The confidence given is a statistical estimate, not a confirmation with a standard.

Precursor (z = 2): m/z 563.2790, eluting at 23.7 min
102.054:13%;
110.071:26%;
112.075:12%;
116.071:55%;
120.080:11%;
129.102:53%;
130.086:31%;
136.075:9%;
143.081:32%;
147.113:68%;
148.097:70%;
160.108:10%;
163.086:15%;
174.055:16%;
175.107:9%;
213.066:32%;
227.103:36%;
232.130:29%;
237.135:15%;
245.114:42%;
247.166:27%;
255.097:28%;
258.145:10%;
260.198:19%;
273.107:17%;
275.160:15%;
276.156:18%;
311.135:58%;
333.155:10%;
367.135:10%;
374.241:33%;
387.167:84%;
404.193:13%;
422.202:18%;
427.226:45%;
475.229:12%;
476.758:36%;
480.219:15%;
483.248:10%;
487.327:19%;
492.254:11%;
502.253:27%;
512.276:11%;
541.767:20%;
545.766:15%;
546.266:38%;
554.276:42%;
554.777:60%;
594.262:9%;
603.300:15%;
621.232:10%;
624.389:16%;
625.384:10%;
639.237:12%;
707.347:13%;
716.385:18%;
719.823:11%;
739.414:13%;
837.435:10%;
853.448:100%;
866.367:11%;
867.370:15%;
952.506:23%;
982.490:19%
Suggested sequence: [+42.0106]-TENDHINLK
Confidence: 99%
Calculated mass: 1124.5462 Da
Cleavages seen: 8 of 8
Protein match: Small ubiquitin-related modifier 3 (SUMO3, P55854)
Protein positions: 12-20
Organism: Homo sapiens
Observed mass: 1124.543 Da
Order not shown by the fragments: none
Explained peaks: imm(E) at 102.054; imm(H) at 110.071; a1 at 116.071; y1-H2O at 129.102; y1-NH3 at 130.086; y1 at 147.113; a2 at 245.114; b2-H2O at 255.097; y2 at 260.198; b2 at 273.107; NDH internal at 367.135; y3 at 374.241; y7++ at 427.226; NDHI internal at 480.219; y4 at 487.327; prec-H2O++ at 554.276; prec-NH3++ at 554.777; b5-H2O at 621.232; y5 at 624.389; b5 at 639.237; y6 at 739.414; y7 at 853.448; b7 at 866.367; y8 at 982.490

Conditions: The sample was prepared from Homo sapiens. Digested with trypsin. MS/MS fragmentation: HCD.